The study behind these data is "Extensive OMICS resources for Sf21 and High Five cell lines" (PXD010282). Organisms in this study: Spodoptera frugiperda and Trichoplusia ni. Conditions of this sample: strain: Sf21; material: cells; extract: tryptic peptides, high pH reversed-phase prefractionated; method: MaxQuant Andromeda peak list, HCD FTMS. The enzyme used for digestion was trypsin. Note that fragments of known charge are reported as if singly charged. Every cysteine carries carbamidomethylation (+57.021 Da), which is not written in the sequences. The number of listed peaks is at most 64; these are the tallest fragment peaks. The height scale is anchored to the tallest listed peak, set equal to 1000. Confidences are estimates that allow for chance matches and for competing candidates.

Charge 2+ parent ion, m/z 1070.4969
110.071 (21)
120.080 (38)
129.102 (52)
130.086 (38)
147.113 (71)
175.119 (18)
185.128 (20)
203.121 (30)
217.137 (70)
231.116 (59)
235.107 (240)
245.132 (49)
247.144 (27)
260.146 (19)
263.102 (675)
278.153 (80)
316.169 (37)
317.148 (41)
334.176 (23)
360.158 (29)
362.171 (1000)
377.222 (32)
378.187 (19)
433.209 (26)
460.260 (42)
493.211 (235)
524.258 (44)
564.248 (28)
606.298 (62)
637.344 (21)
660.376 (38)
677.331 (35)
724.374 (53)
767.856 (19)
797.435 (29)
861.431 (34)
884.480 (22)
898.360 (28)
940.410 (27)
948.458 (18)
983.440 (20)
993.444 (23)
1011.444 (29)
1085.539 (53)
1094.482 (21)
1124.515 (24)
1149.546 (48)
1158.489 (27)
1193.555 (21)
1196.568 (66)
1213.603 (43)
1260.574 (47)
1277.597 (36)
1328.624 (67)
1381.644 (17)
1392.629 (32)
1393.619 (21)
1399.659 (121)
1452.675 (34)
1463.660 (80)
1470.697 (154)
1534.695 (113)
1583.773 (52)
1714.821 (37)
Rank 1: DFVMIAADQSNSHSIM[Oxidation]VMK (very high, 99%)
Modifications: oxidation on M16 | Theoretical neutral mass: 2138.9799 Da | Precursor error: -0.3 ppm | Share of listed intensity explained: 89% | Bond coverage: 16 of 18 | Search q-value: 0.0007 | Residues the ladder does not order: D1-F2, S10-N11
Peak assignments: 110.07: imm H, 120.08: imm F, 129.10: y(1)-H2O, 130.09: y(1)-NH3, 147.11: y(1), 185.13: IA internal, 203.12: VM-CO internal, 217.14: MI-CO internal, 231.12: VM internal, 235.11: a(2), 245.13: MI internal, 247.14: FV internal, 260.15: y(2)-H2O, 263.10: b(2), 278.15: y(2), 316.17: MIA internal, 334.18: a(3), 362.17: b(3), 377.22: y(3), 378.19: FVM internal, 460.26: y(4)-CH4SO, 493.21: b(4), 524.26: y(4), 606.30: b(5), 637.34: y(5), 660.38: y(6)-CH4SO, 677.33: b(6), 724.37: y(6), 767.86: y(14)^2+, 797.44: y(7)-CH4SO, 861.43: y(7), 948.46: y(8), 1085.54: y(10)-CH4SO, 1149.55: y(10), 1213.60: y(11)-CH4SO, 1260.57: y(11)-NH3, 1277.60: y(11), 1328.62: y(12)-CH4SO, 1392.63: y(12), 1393.62: y(12) 13C, 1399.66: y(13)-CH4SO, 1463.66: y(13), 1470.70: y(14)-CH4SO, 1534.70: y(14), 1583.77: y(15)-CH4SO, 1714.82: y(16)-CH4SO